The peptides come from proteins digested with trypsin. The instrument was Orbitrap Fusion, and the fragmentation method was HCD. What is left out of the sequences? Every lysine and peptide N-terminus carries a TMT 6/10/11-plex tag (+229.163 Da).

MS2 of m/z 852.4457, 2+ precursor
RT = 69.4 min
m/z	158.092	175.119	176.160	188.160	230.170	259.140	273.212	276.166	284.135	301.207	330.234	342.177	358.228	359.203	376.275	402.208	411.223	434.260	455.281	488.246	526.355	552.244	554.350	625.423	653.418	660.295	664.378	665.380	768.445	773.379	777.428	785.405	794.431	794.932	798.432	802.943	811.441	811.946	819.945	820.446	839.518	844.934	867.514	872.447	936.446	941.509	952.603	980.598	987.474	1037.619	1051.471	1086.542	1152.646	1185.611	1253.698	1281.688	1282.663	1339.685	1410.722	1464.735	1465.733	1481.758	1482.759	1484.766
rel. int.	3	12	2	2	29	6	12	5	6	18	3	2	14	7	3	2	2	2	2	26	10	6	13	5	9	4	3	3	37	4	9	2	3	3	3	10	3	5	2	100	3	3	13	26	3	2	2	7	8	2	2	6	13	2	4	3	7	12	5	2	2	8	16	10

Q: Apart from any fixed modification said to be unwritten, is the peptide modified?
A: Yes. Modification entry: oxidation on M12.

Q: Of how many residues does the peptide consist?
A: 14 amino acid residues.

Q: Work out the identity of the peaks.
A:
| m/z | ion |
|---|---|
| 175.119 | y1 +R |
| 276.166 | y2 +T |
| 552.244 | y4 +EM(+15.99) |
| 936.446 | y8 |
| 1051.471 | y9 +D |
| 301.207 | b1 +A |
| 358.228 | b2 +G |
| 455.281 | b3 +P |
| 554.350 | b4 +V |
| 653.418 | b5 +V |
| 768.445 | b6 +D |
| 867.514 | b7 +V |
| 980.598 | b8 +L |
| 1037.619 | b9 +G |
| 1152.646 | b10 +D |
| 1281.688 | b11 +E |
| 158.092 | y1-NH3 |
| 259.140 | y2-NH3 |
| 359.203 | y3-CH4SO |
| 488.246 | y4-CH4SO |
| 660.295 | y6-CH4SO |
| 773.379 | y7-CH4SO |
| 872.447 | y8-CH4SO |
| 987.474 | y9-CH4SO |
| 1086.542 | y10-CH4SO |
| 1185.611 | y11-CH4SO |
| 1282.663 | y12-CH4SO |
| 1339.685 | y13-CH4SO |
| 1410.722 | b12-H2O |
| 273.212 | a1 |
| 330.234 | a2 |
| 526.355 | a4 |
| 625.423 | a5 |
| 839.518 | a7 |
| 952.603 | a8 |
| 1253.698 | a11 |
| 820.446 | precursor-CH4SO(2+) |
| 411.223 | internal PVVD |
| 230.170 | intact tag |

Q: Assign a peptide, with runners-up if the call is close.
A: AGPVVDVLGDEM(+15.99)TR (confidence 99%)

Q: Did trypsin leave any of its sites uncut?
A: It has none.

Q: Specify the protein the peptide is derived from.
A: Isocitrate dehydrogenase [NADP] (Idh, B7Z0E0), residues 70 to 83 (not unique: other genes encoding it, 1).